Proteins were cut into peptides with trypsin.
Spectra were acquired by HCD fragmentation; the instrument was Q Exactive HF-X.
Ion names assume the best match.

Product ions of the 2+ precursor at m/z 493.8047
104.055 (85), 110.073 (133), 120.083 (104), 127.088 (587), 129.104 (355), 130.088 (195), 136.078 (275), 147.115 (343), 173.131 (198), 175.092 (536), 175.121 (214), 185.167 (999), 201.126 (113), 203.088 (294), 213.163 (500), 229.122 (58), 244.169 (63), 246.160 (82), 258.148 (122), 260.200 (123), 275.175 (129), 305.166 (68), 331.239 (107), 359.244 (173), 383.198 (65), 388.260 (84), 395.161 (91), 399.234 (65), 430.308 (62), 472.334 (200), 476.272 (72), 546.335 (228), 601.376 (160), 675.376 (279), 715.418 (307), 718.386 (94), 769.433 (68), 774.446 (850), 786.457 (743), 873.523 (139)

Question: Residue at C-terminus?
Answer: Lysine, i.e. K.

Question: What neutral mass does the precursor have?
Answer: Using (m/z − 1.00728) × 2, the mass is 985.595 Da.

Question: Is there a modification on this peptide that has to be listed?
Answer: No.

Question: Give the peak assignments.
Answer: 147.115 y1 +K, 275.175 y2 +Q, 388.260 y3 +L, 546.335 y5 +SA, 675.376 y6 +E, 774.446 y7 +V, 873.523 y8 +V, 213.163 b2 +IV, 129.104 y1-H2O, 130.088 y1-NH3, 258.148 y2-NH3, 185.167 a2

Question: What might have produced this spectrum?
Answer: IVVESALQK, probability 99%
Another precursor seems to contribute: AMANEIIAR, charge 2, m/z 494.77; its peaks: 175.121 y1, 203.088 b2, 246.160 y2, 359.244 y3, 472.334 y4, 601.376 y5, 715.418 y6, 786.457 y7